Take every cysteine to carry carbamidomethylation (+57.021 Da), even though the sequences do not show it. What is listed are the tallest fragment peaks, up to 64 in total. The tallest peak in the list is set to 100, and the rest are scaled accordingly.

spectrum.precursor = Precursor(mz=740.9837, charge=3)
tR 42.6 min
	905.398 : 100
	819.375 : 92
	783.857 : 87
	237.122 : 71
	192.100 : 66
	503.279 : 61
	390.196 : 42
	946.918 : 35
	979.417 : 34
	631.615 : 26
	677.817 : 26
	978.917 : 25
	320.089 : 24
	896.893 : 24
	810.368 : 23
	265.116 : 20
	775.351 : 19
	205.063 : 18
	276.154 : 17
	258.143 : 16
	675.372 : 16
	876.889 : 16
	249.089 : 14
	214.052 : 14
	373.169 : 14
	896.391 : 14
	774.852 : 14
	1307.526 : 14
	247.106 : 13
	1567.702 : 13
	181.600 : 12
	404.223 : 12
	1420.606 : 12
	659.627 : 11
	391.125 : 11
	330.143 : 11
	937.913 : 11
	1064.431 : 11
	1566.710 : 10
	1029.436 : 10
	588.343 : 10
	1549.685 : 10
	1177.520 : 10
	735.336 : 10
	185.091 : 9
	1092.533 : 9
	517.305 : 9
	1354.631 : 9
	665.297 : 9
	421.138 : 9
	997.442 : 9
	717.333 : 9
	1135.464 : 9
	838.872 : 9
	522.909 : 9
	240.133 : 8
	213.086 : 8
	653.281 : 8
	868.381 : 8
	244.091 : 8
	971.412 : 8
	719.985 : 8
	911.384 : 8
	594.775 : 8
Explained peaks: y2 +EK (276.154); y3 +N (390.196); y4 +L (503.279); y8 (1092.533); y10 +FD (1354.631); y10 2+ (677.817); y11 2+ +D (735.336); y12 +P (1566.710); y12 2+ (783.857); y13 2+ +A (819.375); y14 2+ +D (876.889); y15 2+ +G (905.398); y16 2+ +M[+15.9949] (978.917); y17 2+ +T (1029.436); b2 +YT (265.116); y2-H2O (258.143); y3-NH3 (373.169); y12-NH3 (1549.685); y12-H2O 2+ (774.852); y12-NH3 2+ (775.351); y13-H2O 2+ (810.368); y14-NH3 2+ (868.381); y15-H2O 2+ (896.391); y15-NH3 2+ (896.893); y16-CH4SO 2+ (946.918); y17-CH4SO 2+ (997.442); b2-H2O (247.106); a2 (237.122); PD-CO internal (185.091); M[+15.9949]G internal (205.063); PD internal (213.086); NE internal (244.091); TM[+15.9949] internal (249.089); M[+15.9949]GD internal (320.089); M[+15.9949]GDA internal (391.125); TM[+15.9949]GD internal (421.138); y16 2+ iso1 (979.417); y12 iso1 (1567.702)
Possible peptides:
#1 YTM[+15.9949]GDAPDFDRSQW[+31.9898]LNEK | 0.85
#2 something else | 0.15
Elemental formula: C95H137N25O35S | Calculated monoisotopic mass: 2219.9430 Da | Error: -6.2 ppm | Intensity explained: 74% | Bond coverage: 12 of 17 | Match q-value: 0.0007 | Measured neutral mass: 2219.929 Da

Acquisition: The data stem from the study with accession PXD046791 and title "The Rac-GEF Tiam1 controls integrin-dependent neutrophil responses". The origin of the sample is Mus musculus. The sample: material: neutrophils; treatment: fMLP; bait GST-Rac1-G15A; extract: GST-Rac1-G15A pull-down, high-pH reversed-phase fractions. The protease used was trypsin. Fragment spectra were generated by HCD and measured on Orbitrap Fusion Lumos.